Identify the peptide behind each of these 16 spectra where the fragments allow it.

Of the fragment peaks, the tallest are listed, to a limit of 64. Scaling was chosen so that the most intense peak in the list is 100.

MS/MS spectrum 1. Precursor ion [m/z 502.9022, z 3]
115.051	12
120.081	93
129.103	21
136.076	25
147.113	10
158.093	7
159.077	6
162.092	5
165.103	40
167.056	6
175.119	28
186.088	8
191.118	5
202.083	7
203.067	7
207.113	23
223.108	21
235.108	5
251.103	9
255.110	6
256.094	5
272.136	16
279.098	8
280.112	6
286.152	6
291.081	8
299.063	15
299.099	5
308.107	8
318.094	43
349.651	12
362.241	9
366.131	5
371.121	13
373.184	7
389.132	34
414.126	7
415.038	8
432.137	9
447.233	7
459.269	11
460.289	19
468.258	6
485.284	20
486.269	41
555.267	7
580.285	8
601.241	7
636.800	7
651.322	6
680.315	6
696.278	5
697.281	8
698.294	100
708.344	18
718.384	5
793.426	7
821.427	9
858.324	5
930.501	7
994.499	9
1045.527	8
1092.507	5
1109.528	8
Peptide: FSYDSNGNM(+15.99)ISKK
P(correct): 0.99
Modified residues: oxidation on M9; Formula: C64H99N17O23S; Theoretical neutral mass: 1505.6820 Da
Ions assigned: 120.08 -> imm F; 129.10 -> y1-H2O+; 136.08 -> imm Y; 147.11 -> y1+; 207.11 -> a2+; 235.11 -> b2+; 362.24 -> y3+; 366.13 -> int SYD; 555.27 -> y10++; 636.80 -> y11++; 680.32 -> y12++; 793.43 -> y7+; 930.50 -> y9-CH4SO+; 994.50 -> y9+; 1045.53 -> y10-CH4SO+; 1092.51 -> y10-NH3+; 1109.53 -> y10+

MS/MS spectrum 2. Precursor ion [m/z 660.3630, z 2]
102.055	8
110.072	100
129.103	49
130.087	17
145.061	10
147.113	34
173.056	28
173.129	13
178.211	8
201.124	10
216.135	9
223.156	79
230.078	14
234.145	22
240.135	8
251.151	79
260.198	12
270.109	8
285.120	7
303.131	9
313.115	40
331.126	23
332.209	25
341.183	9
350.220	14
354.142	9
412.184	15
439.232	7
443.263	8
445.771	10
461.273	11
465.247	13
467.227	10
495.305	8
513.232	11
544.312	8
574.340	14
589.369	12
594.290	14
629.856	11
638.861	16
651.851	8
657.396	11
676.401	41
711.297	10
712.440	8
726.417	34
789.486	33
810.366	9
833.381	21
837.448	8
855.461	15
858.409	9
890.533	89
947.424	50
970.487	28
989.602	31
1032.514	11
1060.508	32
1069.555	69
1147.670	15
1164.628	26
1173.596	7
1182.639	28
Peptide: (+42.01)-EGTVTLSKNISK with an M+1 precursor
P(correct): 0.99
Modified residues: acetylation on the N-terminus; Formula: C56H99N15O21; Theoretical neutral mass: 1317.7140 Da
Ions assigned: 102.06 -> imm E; 129.10 -> y1-H2O+; 130.09 -> y1-NH3+; 147.11 -> y1+; 216.14 -> y2-H2O+; 234.15 -> y2+; 443.26 -> y4-H2O+; 445.77 -> y8++; 461.27 -> y4+; 495.31 -> y9++; 574.34 -> y11++; 589.37 -> y5+; 676.40 -> y6+; 789.49 -> y7+; 890.53 -> y8+; 989.60 -> y9+; 1147.67 -> y11+

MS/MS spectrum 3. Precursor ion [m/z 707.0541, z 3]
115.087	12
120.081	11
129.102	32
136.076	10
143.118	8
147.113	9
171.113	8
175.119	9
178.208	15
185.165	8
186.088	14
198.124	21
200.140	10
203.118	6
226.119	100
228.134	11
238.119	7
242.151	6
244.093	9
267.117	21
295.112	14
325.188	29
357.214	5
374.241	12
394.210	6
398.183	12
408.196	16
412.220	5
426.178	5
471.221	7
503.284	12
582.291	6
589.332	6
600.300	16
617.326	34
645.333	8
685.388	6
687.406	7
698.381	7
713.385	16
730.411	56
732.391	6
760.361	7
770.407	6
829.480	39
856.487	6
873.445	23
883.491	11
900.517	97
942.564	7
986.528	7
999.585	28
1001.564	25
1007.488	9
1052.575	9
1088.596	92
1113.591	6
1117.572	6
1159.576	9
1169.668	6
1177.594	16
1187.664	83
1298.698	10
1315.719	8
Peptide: M(+15.99)FLGLKEDGLGLVLNENLK
P(correct): 0.99
Modified residues: oxidation on M1; Formula: C95H159N23O29S; Theoretical neutral mass: 2118.1395 Da
Ions assigned: 120.08 -> imm F; 129.10 -> y1-H2O+; 147.11 -> y1+; 228.13 -> int GLG; 267.12 -> a2+; 295.11 -> b2+; 357.21 -> y3-NH3+; 374.24 -> y3+; 408.20 -> b3+; 471.22 -> int LNEN; 503.28 -> y4+; 600.30 -> y5-NH3+; 617.33 -> y5+; 698.38 -> y13-H2O++; 713.39 -> y6-NH3+; 730.41 -> y6+; 829.48 -> y7+; 856.49 -> y16++; 942.56 -> y8+; 999.59 -> y9+; 1007.49 -> b9+; 1113.59 -> b11-CH4SO+; 1159.58 -> b11-H2O+; 1177.59 -> b11+

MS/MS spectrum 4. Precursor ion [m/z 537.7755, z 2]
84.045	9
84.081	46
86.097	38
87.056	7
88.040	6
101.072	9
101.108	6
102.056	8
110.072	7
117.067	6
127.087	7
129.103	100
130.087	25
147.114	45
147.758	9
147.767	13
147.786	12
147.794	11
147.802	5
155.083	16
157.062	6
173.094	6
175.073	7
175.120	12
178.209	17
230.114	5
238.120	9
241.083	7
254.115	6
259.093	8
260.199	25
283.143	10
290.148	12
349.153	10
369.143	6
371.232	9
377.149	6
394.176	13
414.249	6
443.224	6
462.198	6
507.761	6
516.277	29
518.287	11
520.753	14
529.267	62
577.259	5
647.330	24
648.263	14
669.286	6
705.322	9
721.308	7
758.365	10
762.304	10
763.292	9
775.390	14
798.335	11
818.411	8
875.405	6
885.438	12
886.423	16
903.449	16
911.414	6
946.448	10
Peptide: unknown

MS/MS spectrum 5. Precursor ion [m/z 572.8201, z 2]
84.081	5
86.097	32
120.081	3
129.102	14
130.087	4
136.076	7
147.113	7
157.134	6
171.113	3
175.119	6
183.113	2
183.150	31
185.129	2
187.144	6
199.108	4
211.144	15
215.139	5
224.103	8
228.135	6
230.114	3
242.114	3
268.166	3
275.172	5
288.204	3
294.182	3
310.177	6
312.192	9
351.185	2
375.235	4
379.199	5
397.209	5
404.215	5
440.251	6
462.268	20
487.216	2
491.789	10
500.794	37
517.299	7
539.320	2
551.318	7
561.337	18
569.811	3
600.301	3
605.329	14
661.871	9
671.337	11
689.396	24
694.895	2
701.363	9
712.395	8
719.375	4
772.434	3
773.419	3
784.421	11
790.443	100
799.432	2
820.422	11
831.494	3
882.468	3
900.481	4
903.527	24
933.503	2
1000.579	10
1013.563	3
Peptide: (+42.01)-TPITQVSSIR with an M+1 precursor
P(correct): 0.90
Modified residues: acetylation on the N-terminus; Formula: C49H86N14O17; Theoretical neutral mass: 1142.6295 Da
Ions assigned: 86.10 -> imm L/I; 175.12 -> y1+; 183.15 -> int PI-CO; 187.14 -> int IT-CO; 211.14 -> int PI; 215.14 -> int IT; 228.14 -> int QV; 230.11 -> int TQ; 288.20 -> y2+; 294.18 -> int PIT-H2O; 312.19 -> int PIT; 375.24 -> y3+; 440.25 -> int PITQ; 462.27 -> y4+; 491.79 -> y9-H2O++; 500.79 -> y9++; 539.32 -> int PITQV; 561.34 -> y5+; 689.40 -> y6+; 772.43 -> y7-H2O+; 773.42 -> y7-NH3+; 790.44 -> y7+; 903.53 -> y8+; 1000.58 -> y9+

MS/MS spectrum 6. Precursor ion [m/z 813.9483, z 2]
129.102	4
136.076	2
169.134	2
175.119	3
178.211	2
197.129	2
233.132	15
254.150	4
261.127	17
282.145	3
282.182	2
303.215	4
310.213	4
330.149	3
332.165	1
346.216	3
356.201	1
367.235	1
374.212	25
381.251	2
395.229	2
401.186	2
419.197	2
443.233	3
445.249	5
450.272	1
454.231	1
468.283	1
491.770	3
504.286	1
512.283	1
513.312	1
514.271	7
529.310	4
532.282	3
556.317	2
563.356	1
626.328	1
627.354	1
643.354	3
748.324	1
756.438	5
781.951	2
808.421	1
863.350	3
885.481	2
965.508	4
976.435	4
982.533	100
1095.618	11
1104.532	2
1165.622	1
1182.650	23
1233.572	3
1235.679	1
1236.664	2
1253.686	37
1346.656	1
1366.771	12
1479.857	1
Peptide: M(+15.99)LIASIPEINPEKR
P(correct): 0.99
Modified residues: oxidation on M1; Formula: C71H123N19O22S; Theoretical neutral mass: 1625.8811 Da
Ions assigned: 175.12 -> y1+; 197.13 -> b2-CH4SO+; 233.13 -> a2+; 261.13 -> b2+; 303.22 -> y2+; 310.21 -> b3-CH4SO+; 346.22 -> a3+; 356.20 -> b3-H2O+; 374.21 -> b3+; 381.25 -> b4-CH4SO+; 445.25 -> b4+; 454.23 -> int PEIN; 468.28 -> b5-CH4SO+; 491.77 -> y8++; 504.29 -> a5+; 512.28 -> y4-NH3+; 514.27 -> b5-H2O+; 529.31 -> y4+; 532.28 -> b5+; 626.33 -> y5-NH3+; 627.35 -> y11++; 643.35 -> y5+; 756.44 -> y6+; 781.95 -> precursor-CH4SO++; 885.48 -> y7+; 965.51 -> y8-NH3+; 982.53 -> y8+; 1095.62 -> y9+; 1165.62 -> y10-NH3+; 1182.65 -> y10+; 1235.68 -> y11-H2O+; 1236.66 -> y11-NH3+; 1253.69 -> y11+; 1366.77 -> y12+; 1479.86 -> y13+

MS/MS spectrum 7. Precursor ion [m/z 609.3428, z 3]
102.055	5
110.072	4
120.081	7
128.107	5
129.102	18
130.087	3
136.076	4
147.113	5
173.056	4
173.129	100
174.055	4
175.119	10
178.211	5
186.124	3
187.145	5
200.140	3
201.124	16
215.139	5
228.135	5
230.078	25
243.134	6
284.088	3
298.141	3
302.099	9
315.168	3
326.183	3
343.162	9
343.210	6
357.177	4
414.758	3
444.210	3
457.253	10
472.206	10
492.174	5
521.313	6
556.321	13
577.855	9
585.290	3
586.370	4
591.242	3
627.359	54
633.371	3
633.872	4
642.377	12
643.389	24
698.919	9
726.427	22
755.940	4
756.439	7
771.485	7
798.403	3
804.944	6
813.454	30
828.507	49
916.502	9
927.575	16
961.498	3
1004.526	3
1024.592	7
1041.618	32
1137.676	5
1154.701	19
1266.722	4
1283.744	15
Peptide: not identified

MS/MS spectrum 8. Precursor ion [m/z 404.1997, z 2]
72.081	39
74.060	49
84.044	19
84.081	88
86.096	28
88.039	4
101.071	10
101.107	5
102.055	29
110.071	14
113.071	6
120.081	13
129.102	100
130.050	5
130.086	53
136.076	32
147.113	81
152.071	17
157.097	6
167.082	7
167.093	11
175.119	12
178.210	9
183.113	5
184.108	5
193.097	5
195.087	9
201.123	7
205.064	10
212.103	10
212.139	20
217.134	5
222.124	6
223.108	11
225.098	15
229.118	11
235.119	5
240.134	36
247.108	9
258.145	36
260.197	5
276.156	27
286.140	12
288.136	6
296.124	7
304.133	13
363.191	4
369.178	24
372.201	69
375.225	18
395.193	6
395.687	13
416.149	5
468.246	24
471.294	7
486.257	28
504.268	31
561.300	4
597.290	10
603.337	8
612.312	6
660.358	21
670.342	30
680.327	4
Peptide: M(+15.99)GVEVEK
P(correct): 0.99
Modified residues: oxidation on M1; Formula: C33H58N8O13S; Theoretical neutral mass: 806.3844 Da
Ions assigned: 72.08 -> imm V; 84.04 -> imm E-H2O; 84.08 -> imm K-NH3; 101.11 -> imm K; 102.06 -> imm E; 129.10 -> y1-H2O+; 130.09 -> y1-NH3+; 147.11 -> y1+; 205.06 -> b2+; 240.13 -> b3-CH4SO+; 258.15 -> y2-H2O+; 276.16 -> y2+; 286.14 -> int GVE; 304.13 -> b3+; 369.18 -> b4-CH4SO+; 372.20 -> precursor-CH4SO++; 375.23 -> y3+; 395.19 -> precursor-H2O++; 395.69 -> precursor-NH3++; 468.25 -> b5-CH4SO+; 486.26 -> y4-H2O+; 504.27 -> y4+; 597.29 -> b6-CH4SO+; 603.34 -> y5+; 660.36 -> y6+

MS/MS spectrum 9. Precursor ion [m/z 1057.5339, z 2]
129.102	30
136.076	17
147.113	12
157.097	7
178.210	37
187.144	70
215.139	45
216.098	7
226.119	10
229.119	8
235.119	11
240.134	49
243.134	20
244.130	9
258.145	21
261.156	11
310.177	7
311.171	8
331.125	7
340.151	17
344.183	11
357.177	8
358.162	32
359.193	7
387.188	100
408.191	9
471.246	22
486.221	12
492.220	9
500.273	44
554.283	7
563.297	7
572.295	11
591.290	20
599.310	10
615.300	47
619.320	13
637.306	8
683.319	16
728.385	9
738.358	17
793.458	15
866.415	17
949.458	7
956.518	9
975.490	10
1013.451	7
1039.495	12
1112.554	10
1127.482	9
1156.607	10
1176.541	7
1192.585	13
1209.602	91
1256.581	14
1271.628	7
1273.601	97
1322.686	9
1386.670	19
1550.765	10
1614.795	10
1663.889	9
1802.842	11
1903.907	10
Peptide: ITGDLN(+0.98)IIN(+0.98)IEWLVQY(+79.97)K
P(correct): 0.75
Lower-ranked matches: ITGDLN(+0.98)IINIEWLVQ(+0.98)Y(+79.97)K [0.15]
Ions assigned, taking the likeliest candidate: 129.10 -> y1-H2O+; 136.08 -> imm Y; 147.11 -> y1+; 187.14 -> a2+; 215.14 -> b2+; 229.12 -> int DL; 243.13 -> int IE; 340.15 -> int N(+0.98)IE-H2O; 358.16 -> int N(+0.98)IE; 359.19 -> a4+; 387.19 -> b4+; 471.25 -> int IN(+0.98)IE; 500.27 -> b5+; 615.30 -> b6+; 637.31 -> y9++; 728.39 -> b7+; 1256.58 -> y9-NH3+; 1273.60 -> y9+; 1386.67 -> y10+; 1614.80 -> y12+

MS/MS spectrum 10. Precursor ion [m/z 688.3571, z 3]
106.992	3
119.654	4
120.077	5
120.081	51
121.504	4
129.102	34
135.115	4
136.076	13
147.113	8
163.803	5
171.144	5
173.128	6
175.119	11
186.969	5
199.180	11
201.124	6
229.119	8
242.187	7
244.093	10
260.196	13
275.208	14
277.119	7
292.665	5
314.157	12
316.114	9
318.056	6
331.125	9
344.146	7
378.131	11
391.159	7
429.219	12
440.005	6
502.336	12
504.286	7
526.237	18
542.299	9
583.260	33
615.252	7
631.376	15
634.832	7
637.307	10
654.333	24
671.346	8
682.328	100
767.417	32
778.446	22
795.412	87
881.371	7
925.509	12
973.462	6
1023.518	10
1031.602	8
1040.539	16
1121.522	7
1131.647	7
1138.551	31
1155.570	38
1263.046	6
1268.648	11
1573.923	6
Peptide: (+42.01)-N(+0.98)RPDGVLLDDFFENIKK
P(correct): 0.90
Modified residues: acetylation on the N-terminus and deamidation on N1; Formula: C93H143N23O30; Theoretical neutral mass: 2062.0371 Da
Ions assigned: 120.08 -> imm F; 129.10 -> y1-H2O+; 147.11 -> y1+; 201.12 -> int LD-CO; 229.12 -> int LD; 242.19 -> int IK; 244.09 -> int EN; 275.21 -> y2+; 277.12 -> int FE; 314.16 -> b2+; 344.15 -> int LDD; 378.13 -> int DDF; 391.16 -> int FEN; 502.34 -> y4+; 526.24 -> b4+; 583.26 -> b5+; 631.38 -> y5+; 634.83 -> y10++; 682.33 -> b6+; 778.45 -> y6+; 795.41 -> b7+; 925.51 -> y7+; 1023.52 -> b9+; 1040.54 -> y8+; 1121.52 -> b10-NH3+; 1138.55 -> b10+; 1155.57 -> y9+; 1268.65 -> y10+

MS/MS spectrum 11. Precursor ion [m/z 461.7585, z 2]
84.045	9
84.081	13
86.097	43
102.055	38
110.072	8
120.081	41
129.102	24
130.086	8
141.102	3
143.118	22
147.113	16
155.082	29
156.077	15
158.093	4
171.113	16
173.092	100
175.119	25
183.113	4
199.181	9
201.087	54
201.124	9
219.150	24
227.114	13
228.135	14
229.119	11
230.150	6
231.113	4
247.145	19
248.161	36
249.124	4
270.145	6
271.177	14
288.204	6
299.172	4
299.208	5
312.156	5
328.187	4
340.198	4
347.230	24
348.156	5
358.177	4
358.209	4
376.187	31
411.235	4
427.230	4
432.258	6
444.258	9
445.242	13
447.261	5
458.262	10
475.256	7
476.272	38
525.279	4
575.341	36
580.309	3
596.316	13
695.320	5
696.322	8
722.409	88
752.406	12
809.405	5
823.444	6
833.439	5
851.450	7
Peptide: unassigned

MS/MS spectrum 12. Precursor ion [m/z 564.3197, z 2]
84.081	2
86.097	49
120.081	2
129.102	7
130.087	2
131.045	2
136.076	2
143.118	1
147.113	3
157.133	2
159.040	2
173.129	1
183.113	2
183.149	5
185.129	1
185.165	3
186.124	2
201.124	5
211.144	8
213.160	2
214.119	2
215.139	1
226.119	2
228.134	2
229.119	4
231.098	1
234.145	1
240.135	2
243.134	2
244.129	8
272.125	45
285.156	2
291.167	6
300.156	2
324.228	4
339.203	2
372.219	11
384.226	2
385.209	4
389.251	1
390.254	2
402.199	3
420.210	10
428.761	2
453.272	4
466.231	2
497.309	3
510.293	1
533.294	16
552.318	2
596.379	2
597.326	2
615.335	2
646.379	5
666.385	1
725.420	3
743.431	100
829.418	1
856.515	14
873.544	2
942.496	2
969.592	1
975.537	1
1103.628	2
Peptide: (+42.01)-DILPIIEGSK with an M+1 precursor
P(correct): 0.90
Modified residues: acetylation on the N-terminus; Formula: C51H87N11O17; Theoretical neutral mass: 1125.6281 Da
Ions assigned: 84.08 -> imm K-NH3; 86.10 -> imm L/I; 129.10 -> y1-H2O+; 130.09 -> y1-NH3+; 147.11 -> y1+; 183.15 -> int LP-CO; 211.14 -> int LP; 234.15 -> y2+; 243.13 -> a2+; 291.17 -> y3+; 300.16 -> int IEG; 324.23 -> int ILP; 372.22 -> y7++; 402.20 -> y4-H2O+; 420.21 -> y4+; 428.76 -> y8++; 453.27 -> int PIIE; 510.29 -> int PIIEG; 533.29 -> y5+; 597.33 -> int PIIEGS; 646.38 -> y6+; 725.42 -> y7-H2O+; 743.43 -> y7+; 856.52 -> y8+; 969.59 -> y9+

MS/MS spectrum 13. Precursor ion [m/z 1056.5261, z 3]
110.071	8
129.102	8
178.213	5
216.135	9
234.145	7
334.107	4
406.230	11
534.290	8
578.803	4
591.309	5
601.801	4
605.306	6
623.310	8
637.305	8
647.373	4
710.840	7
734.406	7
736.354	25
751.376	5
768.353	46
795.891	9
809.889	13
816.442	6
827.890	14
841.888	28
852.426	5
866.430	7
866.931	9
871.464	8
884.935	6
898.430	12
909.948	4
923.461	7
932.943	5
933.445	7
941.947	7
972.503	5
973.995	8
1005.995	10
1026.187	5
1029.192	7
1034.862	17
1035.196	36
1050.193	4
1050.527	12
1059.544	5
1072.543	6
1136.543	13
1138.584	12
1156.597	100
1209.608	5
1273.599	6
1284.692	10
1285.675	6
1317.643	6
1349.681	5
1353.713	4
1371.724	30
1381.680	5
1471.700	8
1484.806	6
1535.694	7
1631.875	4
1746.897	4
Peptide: M(+15.99)ADIGIRDFTHFDFISKPSTHSIQTASK with an M+1 precursor
P(correct): 0.99
Modified residues: oxidation on M1; Formula: C140H216N38O44S; Theoretical neutral mass: 3165.5553 Da
Ions assigned: 110.07 -> imm H; 129.10 -> y1-H2O+; 216.14 -> y2-H2O+; 234.15 -> y2+; 334.11 -> b3+; 406.23 -> y4+; 534.29 -> y5+; 578.80 -> y11++; 623.31 -> int PSTHSI; 637.31 -> b11++; 647.37 -> y6+; 710.84 -> b12++; 734.41 -> y7+; 768.35 -> b13++; 816.44 -> y15++; 841.89 -> b14++; 871.46 -> y8+; 898.43 -> b15++; 932.94 -> b16-H2O++; 933.45 -> b16-H2O++ 13C; 941.95 -> b16++; 972.50 -> y9+; 1006.00 -> b17++; 1034.86 -> precursor-CH4SO+++; 1035.20 -> precursor-CH4SO+++ 13C; 1050.19 -> precursor-H2O+++; 1050.53 -> precursor-NH3+++; 1059.54 -> y10+; 1072.54 -> b10-CH4SO+; 1136.54 -> b10+; 1138.58 -> y11-H2O+; 1156.60 -> y11+; 1209.61 -> b11-CH4SO+; 1273.60 -> b11+; 1284.69 -> y12+; 1285.68 -> y12+ 13C; 1353.71 -> y13-H2O+; 1371.72 -> y13+; 1471.70 -> b13-CH4SO+; 1484.81 -> y14+; 1535.69 -> b13+; 1631.88 -> y15+; 1746.90 -> y16+

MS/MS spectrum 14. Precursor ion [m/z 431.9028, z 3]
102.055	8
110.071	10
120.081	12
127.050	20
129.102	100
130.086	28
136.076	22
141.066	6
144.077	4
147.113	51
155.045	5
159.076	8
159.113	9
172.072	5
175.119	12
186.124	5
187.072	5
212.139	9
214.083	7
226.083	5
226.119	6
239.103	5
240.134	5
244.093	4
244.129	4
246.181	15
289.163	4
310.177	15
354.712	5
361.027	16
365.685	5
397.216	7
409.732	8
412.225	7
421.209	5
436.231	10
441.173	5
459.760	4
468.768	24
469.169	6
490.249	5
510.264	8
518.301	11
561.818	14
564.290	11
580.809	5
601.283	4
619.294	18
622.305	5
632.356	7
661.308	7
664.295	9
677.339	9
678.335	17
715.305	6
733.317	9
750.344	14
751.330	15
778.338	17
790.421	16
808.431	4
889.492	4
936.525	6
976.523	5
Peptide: none found

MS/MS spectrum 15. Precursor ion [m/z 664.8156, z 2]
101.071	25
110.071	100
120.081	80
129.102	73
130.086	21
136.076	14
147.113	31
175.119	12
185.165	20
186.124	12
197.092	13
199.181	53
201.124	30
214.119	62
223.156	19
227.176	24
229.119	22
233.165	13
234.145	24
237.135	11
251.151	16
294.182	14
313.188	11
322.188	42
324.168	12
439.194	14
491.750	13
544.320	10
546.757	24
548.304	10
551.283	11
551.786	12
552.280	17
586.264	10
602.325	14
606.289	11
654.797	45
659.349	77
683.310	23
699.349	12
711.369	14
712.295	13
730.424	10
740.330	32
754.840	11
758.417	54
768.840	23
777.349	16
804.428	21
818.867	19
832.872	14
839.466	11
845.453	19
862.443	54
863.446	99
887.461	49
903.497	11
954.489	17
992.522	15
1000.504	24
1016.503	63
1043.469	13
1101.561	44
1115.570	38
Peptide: none found

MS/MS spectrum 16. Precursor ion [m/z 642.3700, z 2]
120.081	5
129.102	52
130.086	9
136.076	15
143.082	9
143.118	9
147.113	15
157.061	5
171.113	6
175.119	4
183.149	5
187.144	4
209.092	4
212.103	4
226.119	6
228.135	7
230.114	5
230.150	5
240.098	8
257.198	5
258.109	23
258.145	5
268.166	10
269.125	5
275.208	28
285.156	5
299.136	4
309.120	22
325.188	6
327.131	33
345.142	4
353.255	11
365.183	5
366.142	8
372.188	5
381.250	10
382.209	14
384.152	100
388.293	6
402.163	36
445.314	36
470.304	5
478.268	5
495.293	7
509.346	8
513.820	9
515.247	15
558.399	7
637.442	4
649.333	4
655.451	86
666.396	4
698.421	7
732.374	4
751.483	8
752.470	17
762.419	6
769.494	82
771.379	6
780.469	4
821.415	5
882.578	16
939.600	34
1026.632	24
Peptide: no reliable match

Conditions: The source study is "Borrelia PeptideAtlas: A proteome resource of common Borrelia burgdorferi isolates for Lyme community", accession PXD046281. Species: Borreliella burgdorferi. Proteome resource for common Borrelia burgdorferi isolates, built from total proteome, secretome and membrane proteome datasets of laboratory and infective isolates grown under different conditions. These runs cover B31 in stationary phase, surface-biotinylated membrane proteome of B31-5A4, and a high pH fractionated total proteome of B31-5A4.